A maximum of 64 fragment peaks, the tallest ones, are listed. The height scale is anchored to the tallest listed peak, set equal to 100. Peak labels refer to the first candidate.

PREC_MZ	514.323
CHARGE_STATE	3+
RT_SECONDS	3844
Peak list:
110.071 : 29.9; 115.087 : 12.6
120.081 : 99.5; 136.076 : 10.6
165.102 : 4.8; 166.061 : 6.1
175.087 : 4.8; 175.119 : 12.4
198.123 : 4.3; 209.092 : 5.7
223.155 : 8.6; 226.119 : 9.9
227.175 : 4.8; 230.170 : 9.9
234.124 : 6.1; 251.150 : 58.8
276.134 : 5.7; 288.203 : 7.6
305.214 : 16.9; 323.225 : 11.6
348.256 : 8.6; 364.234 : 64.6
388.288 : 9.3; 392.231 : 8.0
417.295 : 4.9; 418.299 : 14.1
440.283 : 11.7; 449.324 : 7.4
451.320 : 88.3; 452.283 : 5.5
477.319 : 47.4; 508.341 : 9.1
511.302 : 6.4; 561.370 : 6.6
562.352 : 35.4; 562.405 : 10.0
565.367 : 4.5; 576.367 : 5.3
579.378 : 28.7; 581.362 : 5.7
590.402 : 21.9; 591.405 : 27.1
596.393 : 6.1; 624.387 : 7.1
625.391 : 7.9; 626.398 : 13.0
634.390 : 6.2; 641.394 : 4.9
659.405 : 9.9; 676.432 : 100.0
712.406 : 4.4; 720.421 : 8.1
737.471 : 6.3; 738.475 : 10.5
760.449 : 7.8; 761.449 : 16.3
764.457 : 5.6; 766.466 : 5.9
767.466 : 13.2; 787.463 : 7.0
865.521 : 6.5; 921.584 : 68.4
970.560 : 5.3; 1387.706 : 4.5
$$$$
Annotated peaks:
  110.071 immonium H
  120.081 immonium F
  198.123 int. QP-CO
  223.155 a2
  226.119 int. QP
  227.175 int. II
  251.150 b2
  276.134 int. FQ
  305.214 cleaved tag
  364.234 b3
  449.324 a4
  451.320 y1
  477.319 b4
  561.370 y2-H2O
  562.352 y2-NH3
  562.405 a5
  579.378 y2
  590.402 b5
  659.405 y3-NH3
  676.432 y3
  737.471 b6
  787.463 y4-NH3
Peptide: LHIILFQPQK[TMTpro]
Probability: 99%
Calculated mass: 1539.9462 Da; Share of listed intensity explained: 62%; Bond coverage: 8 of 9; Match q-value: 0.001; Protein's organism: Rattus norvegicus; Precursor neutral mass: 1539.947 Da; Order taken from the database: L1-H2

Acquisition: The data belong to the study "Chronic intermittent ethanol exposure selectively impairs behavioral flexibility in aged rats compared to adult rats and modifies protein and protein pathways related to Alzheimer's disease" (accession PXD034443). Source species: Rattus norvegicus. Recorded for this sample: material: hippocampus; time: young adult (8 weeks old at start); tmt mix: ethanol gavage and water gavage rats; fraction: 20. Digestion of the proteins employed trypsin. Spectra were acquired on Q Exactive HF.